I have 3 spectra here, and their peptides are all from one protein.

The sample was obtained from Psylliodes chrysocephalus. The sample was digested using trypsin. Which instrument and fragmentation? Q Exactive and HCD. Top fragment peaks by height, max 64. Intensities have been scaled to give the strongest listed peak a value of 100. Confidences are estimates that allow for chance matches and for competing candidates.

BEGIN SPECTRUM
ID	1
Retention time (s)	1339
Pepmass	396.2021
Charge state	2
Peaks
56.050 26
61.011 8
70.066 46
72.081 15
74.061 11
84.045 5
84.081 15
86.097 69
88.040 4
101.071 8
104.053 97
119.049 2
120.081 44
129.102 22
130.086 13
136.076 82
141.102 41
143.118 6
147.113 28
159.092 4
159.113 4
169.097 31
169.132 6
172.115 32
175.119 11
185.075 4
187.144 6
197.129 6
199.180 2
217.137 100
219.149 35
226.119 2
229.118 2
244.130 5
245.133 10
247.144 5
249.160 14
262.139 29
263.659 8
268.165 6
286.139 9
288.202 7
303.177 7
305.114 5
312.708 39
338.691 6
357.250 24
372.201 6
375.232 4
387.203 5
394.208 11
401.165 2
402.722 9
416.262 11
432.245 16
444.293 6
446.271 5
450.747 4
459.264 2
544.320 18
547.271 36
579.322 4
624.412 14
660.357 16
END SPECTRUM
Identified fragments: 147.113 y1, 262.139 y2, 432.245 y4, 547.271 y5, 660.357 y6, 245.133 b2, 129.102 y1-H2O, 130.086 y1-NH3, 244.130 y2-H2O, 217.137 a2, 286.139 internal LDG, 401.165 internal DGID, 84.081 immonium K-NH3, 86.097 immonium L/I, 88.040 immonium D, 104.053 immonium M
Hits:
* MLDGIDK 98%

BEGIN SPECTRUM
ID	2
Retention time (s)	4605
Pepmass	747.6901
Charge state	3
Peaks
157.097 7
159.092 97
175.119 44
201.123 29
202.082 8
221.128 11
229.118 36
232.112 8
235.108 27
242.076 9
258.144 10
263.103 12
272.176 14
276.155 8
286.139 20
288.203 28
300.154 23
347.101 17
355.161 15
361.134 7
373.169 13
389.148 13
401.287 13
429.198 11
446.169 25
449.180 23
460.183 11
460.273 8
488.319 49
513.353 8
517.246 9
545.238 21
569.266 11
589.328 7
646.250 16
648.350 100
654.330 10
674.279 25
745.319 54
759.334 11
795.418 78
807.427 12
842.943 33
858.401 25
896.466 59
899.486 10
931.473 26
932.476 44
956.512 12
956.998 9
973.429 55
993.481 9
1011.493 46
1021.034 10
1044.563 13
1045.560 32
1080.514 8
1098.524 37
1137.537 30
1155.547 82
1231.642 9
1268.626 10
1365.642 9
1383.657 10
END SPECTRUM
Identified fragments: 175.119 y1, 288.203 y2, 401.287 y3, 488.319 y4, 648.350 y5, 795.418 y6, 896.466 y7, 1011.493 y8, 1098.524 y9, 1155.547 y10, 1268.626 y11, 1383.657 y12, 157.097 b2, 286.139 b3, 446.169 b4, 545.238 b5, 674.279 b6, 745.319 b7, 858.401 b8, 973.429 b9, 993.481 y8-H2O, 1080.514 y9-H2O, 1137.537 y10-H2O, 569.266 y10-H2O²⁺, 1365.642 y12-H2O, 258.144 a3, 517.246 a5, 201.123 internal SL, 229.118 internal VE, 300.154 internal VEA, 347.101 internal GEC[Carbamidomethyl], 361.134 internal GSDT, 373.169 internal DLGS, 389.148 internal EC[Carbamidomethyl]V, 429.198 internal EAID, 460.183 internal C[Carbamidomethyl]VEA
Hits:
* VGEC[Carbamidomethyl]VEAIDLGSDTFC[Carbamidomethyl]SLIR 99%

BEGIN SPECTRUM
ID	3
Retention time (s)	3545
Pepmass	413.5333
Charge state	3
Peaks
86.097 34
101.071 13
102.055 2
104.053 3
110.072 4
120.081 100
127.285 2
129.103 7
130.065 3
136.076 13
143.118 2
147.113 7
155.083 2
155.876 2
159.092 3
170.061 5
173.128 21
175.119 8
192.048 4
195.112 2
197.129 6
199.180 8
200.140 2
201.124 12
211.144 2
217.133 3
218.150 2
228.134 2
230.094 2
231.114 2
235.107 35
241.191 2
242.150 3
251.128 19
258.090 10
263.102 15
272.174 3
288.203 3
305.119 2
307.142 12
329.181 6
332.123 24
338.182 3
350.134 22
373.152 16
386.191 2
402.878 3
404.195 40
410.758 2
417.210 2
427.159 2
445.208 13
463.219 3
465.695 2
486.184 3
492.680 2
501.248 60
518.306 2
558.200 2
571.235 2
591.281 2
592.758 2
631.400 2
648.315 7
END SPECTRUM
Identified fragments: 147.113 y1, 307.142 y2, 404.195 y3, 501.248 y4, 251.128 y4²⁺, 648.315 y5, 263.102 b2, 350.134 b3, 463.219 b4, 591.281 b5, 129.103 y1-H2O, 332.123 b3-H2O, 445.208 b4-H2O, 235.107 a2, 173.128 internal SL-CO, 195.112 internal PP, 201.124 internal SL, 230.094 internal PC[Carbamidomethyl]-CO, 242.150 internal LQ, 258.090 internal PC[Carbamidomethyl], 329.181 internal SLQ, 86.097 immonium L/I, 101.071 immonium Q, 120.081 immonium F
Hits:
* DFSLQFPPC[Carbamidomethyl]K 99%

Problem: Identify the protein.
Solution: Uncharacterized protein (PSYICH_LOCUS2975, A0A9P0CKX7).

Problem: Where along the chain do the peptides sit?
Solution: VGECVEAIDLGSDTFCSLIR (75-94), DFSLQFPPCK (154-163), MLDGIDK (213-219).

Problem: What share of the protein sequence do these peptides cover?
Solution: The covered part amounts to 37 of 231 residues (16%).